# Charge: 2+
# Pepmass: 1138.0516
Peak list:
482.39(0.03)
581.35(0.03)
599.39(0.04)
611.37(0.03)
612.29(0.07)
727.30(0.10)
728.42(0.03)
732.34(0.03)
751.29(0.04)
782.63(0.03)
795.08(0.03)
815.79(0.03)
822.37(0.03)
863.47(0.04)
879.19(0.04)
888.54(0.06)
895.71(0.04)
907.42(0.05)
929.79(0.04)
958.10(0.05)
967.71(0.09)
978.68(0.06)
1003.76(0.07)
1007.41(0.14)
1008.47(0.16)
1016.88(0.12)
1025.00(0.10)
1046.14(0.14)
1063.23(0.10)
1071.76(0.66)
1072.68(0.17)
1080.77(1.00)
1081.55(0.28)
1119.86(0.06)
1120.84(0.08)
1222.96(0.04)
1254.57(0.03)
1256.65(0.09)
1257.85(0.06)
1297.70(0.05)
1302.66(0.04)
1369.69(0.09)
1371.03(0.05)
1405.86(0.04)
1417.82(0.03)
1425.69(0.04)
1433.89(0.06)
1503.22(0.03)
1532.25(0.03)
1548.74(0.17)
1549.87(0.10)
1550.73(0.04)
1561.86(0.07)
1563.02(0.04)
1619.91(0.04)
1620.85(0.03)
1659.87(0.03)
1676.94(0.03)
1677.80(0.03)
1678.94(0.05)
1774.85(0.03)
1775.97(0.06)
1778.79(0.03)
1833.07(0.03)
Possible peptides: {"GVNTGAVGSYIYDK[Label:13C(6)15N(2)]DPEGTVQP": "99%"}
Mods: a heavy SILAC label on K14; Elemental formula: C93[13C]6H151N23[15N]2O36; Calculated monoisotopic mass: 2274.0896 Da; Mass error: -0.4 ppm; Intensity explained: 56%; Bonds covered: 11 of 21; Protein: Cysteine-rich protein 2 (Crip2, Q9DCT8); Position in protein: 187-208
Peaks accounted for:
482.39	b6-18
581.35	b7-18
599.39	b7
612.29	y6-18
727.30	y7
728.42	y7+i
978.68	y9
1016.88	b20(2+)
1071.76	b21-18(2+)
1080.77	b21(2+)
1256.65	y11
1257.85	y11+i
1297.70	b13
1369.69	y12
1405.86	a14
1433.89	b14
1548.74	b15
1549.87	b15+i
1619.91	y14
1620.85	y14+i
1659.87	y15-17
1676.94	y15
1677.80	y15+i
1774.85	b17
1775.97	y16

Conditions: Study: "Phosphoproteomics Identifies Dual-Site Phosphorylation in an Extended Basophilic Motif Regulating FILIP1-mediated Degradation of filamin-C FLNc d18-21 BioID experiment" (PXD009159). Organism: Mus musculus. Conditions of this sample: strain: C2; material: myotubes; treatment: electrical pulse stimulation 4 h; time: differentiation day 4; extract: streptavidin pull-down of biotinylated proteins; mixed conditions: BirA* control, BirA*-FLNc d18-21 with biotin, BirA*-FLNc d18-21 without biotin. The peptides come from proteins digested with trypsin. Data were collected on LTQ Orbitrap Elite. The fragment scans are low resolution (about ±0.5 m/z).